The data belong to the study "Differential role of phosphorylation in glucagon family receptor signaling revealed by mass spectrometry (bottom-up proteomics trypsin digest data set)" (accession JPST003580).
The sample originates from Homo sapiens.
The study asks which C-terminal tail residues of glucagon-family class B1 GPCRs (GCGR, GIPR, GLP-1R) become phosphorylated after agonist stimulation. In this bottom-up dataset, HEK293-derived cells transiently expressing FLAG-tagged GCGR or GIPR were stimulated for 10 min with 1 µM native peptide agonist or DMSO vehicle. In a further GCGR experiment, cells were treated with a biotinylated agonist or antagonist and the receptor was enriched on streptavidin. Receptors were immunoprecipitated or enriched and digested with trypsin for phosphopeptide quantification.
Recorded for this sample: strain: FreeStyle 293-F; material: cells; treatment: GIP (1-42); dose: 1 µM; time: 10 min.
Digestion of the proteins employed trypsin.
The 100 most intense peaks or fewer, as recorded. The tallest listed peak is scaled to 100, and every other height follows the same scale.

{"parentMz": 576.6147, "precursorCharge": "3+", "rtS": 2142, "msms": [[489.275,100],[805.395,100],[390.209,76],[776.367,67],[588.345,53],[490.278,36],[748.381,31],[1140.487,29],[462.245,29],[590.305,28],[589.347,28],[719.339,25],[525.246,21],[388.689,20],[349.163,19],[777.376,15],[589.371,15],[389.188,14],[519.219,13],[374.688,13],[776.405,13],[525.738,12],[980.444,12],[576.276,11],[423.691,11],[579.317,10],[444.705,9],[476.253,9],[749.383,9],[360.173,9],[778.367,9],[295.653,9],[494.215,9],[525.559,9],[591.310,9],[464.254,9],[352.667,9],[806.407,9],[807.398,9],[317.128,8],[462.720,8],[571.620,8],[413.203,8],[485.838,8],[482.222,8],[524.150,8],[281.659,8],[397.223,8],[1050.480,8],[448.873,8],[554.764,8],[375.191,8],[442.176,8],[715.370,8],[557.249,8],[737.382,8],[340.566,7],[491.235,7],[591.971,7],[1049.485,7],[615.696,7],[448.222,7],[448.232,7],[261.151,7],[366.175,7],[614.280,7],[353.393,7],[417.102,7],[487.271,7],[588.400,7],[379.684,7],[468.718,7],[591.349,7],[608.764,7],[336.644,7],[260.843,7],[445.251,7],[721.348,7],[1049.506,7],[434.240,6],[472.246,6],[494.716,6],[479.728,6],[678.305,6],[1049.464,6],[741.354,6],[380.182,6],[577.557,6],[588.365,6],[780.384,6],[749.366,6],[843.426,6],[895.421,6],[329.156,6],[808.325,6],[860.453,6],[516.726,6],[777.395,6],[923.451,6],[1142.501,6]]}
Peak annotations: 390.209 = y3, 489.275 = y4, 588.345 = y5, 748.381 = y6, 374.688 = y6++, 805.395 = y7, 349.163 = b3, 462.245 = b4, 590.305 = b5, 295.653 = b5++, 719.339 = b6, 360.173 = b6++, 776.367 = b7, 388.689 = b7++, 923.451 = b8, 980.444 = b9, 1140.487 = b10, 472.246 = y4-NH3, 366.175 = y6-NH3++, 778.367 = y14-H2O++, 379.684 = b7-H2O++, 482.222 = b9-NH3++, 317.128 = int(GC[Carbamidomethyl]V), 375.191 = y6++ 13C, 380.182 = b7-H2O++ 13C, 389.188 = b7++ 13C, 490.278 = y4 13C, 589.347 = y5 13C, 591.310 = b5 13C, 749.383 = y6 13C, 777.376 = b7 13C
Top candidate: [Carbamidomethyl]-PGHLQEGFGC[Carbamidomethyl]VVTNR 0.40; PGH[Carbamidomethyl]LQEGFGC[Carbamidomethyl]VVTNR 0.25
Measured neutral mass: 1726.822 Da